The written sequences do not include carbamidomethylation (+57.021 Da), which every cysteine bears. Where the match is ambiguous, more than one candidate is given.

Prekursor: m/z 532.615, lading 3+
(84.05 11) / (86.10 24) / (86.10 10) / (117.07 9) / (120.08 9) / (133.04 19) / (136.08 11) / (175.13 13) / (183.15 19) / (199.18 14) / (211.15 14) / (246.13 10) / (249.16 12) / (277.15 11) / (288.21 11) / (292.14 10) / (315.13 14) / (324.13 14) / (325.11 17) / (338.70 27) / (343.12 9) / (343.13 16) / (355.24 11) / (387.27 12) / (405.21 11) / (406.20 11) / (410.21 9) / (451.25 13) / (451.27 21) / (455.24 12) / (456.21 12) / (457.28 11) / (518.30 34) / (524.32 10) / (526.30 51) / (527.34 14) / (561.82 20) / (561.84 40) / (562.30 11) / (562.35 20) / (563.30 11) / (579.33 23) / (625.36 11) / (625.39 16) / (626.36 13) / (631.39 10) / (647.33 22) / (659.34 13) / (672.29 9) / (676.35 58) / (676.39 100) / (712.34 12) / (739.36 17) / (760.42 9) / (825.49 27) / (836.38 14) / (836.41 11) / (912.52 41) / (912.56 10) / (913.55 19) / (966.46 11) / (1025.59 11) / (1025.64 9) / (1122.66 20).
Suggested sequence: ILQYLECPQYLR 99%
Modified residues: only the fixed ones
Theoretical neutral mass: 1594.8177 Da
Bond coverage: 7 of 11
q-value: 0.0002
Protein match: 28S rRNA (uridine-N(3))-methyltransferase (SPOUT1, Q5T280)
Location: 145-156
Taxon: Homo sapiens
Neutral mass: 1594.823 Da
Order not shown by the fragments: I1-Q3, Y10-R12
Peak assignments: 84.05: imm E-H2O; 86.10: imm L/I; 133.04: imm C(cam); 136.08: imm Y; 199.18: a_2; 338.70: y_5²⁺; 355.24: b_3; 406.20: internal YLE; 410.21: y_6-NH3²⁺; 451.27: y_3; 518.30: b_4; 562.30: y_4-NH3; 579.33: y_4; 631.39: b_5; 659.34: y_5-NH3; 676.39: y_5; 760.42: b_6; 836.41: y_6

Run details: Biological source: Homo sapiens. Tryptic peptides from 4 µg cell lysate, injected onto 2 m monolithic silica C18 capillary column (100 µm i.d.), 8 h gradient at 500 nL/min, TripleTOF 5600. Sample details: material: induced pluripotent stem cells; strain: 32R1-P32. Proteins were digested with trypsin. The mass spectrometer was TripleTOF 5600.